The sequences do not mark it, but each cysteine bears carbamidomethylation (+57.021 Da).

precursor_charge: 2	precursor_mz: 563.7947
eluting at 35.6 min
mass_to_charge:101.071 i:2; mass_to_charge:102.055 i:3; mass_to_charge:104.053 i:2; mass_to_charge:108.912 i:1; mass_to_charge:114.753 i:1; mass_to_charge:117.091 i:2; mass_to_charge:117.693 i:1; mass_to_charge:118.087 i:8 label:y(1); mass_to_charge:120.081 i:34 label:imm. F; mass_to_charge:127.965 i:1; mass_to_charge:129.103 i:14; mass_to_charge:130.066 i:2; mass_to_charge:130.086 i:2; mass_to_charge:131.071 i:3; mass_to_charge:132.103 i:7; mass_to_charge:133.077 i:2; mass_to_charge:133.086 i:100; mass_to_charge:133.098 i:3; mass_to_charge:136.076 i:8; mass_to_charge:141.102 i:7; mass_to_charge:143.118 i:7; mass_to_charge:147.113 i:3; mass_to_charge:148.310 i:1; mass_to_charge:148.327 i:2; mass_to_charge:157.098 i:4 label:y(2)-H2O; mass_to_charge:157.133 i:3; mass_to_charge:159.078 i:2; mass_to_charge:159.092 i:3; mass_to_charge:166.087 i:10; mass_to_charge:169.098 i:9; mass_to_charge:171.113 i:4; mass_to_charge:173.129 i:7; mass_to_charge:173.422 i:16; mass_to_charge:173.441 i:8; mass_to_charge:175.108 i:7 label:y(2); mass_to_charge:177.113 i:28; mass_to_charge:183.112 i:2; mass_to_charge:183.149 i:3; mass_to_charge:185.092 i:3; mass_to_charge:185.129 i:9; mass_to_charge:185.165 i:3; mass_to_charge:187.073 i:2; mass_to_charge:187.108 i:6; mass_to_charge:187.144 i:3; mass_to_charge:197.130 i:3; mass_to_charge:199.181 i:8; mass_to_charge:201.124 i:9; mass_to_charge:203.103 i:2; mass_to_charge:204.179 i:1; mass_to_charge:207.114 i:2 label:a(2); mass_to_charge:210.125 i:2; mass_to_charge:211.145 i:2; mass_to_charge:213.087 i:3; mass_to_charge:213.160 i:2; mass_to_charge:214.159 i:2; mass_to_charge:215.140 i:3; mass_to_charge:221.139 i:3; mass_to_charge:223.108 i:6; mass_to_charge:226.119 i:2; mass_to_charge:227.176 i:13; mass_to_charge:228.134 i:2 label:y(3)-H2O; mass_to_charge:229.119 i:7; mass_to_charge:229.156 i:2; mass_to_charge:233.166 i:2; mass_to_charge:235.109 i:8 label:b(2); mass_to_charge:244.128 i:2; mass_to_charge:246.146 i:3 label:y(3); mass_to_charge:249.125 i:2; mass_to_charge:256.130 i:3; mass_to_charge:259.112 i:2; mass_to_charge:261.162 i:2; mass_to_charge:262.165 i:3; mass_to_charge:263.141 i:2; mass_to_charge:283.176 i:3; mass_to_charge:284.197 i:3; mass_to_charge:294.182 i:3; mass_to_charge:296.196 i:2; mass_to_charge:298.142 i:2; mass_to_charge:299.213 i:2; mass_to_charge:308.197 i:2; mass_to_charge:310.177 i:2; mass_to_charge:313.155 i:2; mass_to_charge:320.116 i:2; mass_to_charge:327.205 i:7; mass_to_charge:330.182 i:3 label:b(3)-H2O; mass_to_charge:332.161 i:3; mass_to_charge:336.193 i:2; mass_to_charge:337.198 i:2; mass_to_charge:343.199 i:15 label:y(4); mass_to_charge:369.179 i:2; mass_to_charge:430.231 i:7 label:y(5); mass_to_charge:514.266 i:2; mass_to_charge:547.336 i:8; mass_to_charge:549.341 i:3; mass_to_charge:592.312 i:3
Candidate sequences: {"FSITTFSPAGV": "85%"}
Molecular formula: C53H79N11O16 | Theoretical neutral mass: 1125.5706 Da | Precursor error: +3.7 ppm | Matched intensity: 18% | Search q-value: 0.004 | Neutral mass: 1125.575 Da

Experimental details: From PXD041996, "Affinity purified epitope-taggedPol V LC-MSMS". The sample comes from Arabidopsis thaliana. The digest was prepared with trypsin. Instrument = Q Exactive; fragmentation = HCD.